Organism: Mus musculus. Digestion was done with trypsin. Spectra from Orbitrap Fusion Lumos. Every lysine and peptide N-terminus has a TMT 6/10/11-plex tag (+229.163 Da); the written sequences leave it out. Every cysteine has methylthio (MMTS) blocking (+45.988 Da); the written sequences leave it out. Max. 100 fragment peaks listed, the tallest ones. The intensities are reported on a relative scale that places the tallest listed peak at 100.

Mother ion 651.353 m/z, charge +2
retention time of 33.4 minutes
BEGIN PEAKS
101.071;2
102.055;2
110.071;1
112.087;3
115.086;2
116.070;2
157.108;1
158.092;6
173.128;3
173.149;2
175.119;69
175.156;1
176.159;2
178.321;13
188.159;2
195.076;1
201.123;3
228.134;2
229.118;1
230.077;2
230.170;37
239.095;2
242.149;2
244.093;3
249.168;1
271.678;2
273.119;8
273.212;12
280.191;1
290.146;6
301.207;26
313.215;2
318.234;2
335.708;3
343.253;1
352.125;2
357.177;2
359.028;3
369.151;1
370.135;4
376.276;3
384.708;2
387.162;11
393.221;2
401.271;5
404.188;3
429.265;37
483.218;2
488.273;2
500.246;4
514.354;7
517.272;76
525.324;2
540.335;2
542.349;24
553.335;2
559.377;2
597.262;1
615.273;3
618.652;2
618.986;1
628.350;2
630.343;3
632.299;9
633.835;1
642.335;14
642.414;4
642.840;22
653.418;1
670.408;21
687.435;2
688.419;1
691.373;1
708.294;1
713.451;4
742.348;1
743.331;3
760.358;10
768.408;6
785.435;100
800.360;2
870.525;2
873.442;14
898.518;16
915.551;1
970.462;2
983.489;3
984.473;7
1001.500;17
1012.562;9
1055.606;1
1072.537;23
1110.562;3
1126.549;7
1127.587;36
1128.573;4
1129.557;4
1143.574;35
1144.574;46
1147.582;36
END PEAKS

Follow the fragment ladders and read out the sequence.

The 2+ precursor at m/z 651.353 corresponds to a neutral mass of 1300.691 Da.

y fragments, read from the C-terminus, starting with one water and one proton (19.018):
y1 175.119: +156.101 = R
y2 290.146: +115.027 = D
y3 404.188: +114.042 = N
y4 517.272: +113.084 = L/I
y5 632.299: +115.027 = D
y6 760.358: +128.059 = Q
y7 873.442: +113.084 = L/I
y8 1001.500: +128.058 = Q
From the final y ion to the full peptide (MH+): 300.20 = A with the terminal +229.16

b fragments, read from the N-terminus, starting with one proton (1.007):
b1 301.207: +300.200 = A with the terminal +229.16
b2 429.265: +128.058 = Q
b3 542.349: +113.084 = L/I
b4 670.408: +128.059 = Q
b5 785.435: +115.027 = D
b6 898.518: +113.083 = L/I
b7 1012.562: +114.044 = N
b8 1127.587: +115.025 = D
End of the b ladder to MH+ - H2O: 156.10 = R

The peptide comes out as AQLQDLNDR, calculated mass 1300.694 Da. These steps cannot tell L from I.

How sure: 0.99
Peak annotations:
175.119 y1
290.146 y2
404.188 y3
517.272 y4
632.299 y5
760.358 y6
873.442 y7
1001.500 y8
301.207 b1
429.265 b2
542.349 b3
670.408 b4
785.435 b5
898.518 b6
1012.562 b7
1127.587 b8
157.108 y1-H2O
158.092 y1-NH3
273.119 y2-NH3
387.162 y3-NH3
500.246 y4-NH3
615.273 y5-NH3
742.348 y6-H2O
743.331 y6-NH3
983.489 y8-H2O
984.473 y8-NH3
525.324 b3-NH3
768.408 b5-NH3
1110.562 b8-NH3
273.212 a1
401.271 a2
514.354 a3
642.414 a4
870.525 a6
642.840 precursor-NH3(2+)
201.123 internal-DL-CO
228.134 internal-LN
229.118 internal-DL
230.077 internal-ND
242.149 internal-QL
244.093 internal-QD
357.177 internal-LQD
101.071 imm Q
112.087 imm R-NH3
230.170 intact tag